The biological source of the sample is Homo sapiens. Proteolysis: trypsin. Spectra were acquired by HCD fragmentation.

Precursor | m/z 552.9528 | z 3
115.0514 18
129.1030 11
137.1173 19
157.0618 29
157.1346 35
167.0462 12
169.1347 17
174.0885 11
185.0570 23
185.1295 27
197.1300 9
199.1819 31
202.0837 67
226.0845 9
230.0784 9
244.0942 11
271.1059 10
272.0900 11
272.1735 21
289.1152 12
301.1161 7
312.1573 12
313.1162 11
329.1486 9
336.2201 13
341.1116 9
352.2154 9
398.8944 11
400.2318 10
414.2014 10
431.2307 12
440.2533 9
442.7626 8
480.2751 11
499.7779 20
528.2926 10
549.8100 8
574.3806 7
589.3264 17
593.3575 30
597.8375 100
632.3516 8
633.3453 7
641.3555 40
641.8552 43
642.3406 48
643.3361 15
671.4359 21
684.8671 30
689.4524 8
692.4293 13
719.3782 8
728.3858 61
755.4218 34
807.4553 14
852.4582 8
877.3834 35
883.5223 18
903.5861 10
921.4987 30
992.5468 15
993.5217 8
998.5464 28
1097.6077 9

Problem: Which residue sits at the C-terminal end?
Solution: Arginine, i.e. R.

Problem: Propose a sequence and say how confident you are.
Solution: SNSSSPVDKLNQQPR (99%)

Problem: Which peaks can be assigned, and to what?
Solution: 169.1347 internal PV-CO, 174.0885 a2, 185.0570 b2-NH3, 197.1300 internal PV, 202.0837 b2, 271.1059 b3-H2O, 272.0900 b3-NH3, 272.1735 y2, 289.1152 b3, 312.1573 internal PVD, 400.2318 y3, 440.2533 internal PVDK, 499.7779 y8²⁺, 528.2926 y4, 589.3264 y10-NH3²⁺, 597.8375 y10²⁺, 632.3516 y11-H2O²⁺, 641.3555 y11²⁺, 641.8552 y11²⁺ M+1, 642.3406 y5, 684.8671 y12²⁺, 719.3782 y13-H2O²⁺, 728.3858 y13²⁺, 755.4218 y6, 883.5223 y7, 998.5464 y8, 1097.6077 y9

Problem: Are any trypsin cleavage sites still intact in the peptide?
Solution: No cut occurred after K9, so the count is 1.

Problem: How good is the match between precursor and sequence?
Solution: The calculated m/z is 552.9482, so the error is +8.4 ppm.

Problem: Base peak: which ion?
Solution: m/z 597.8375, ion y10²⁺, the last 10 residues (PVDKLNQQPR), charge 2+.

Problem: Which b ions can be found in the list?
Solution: b2 and b3.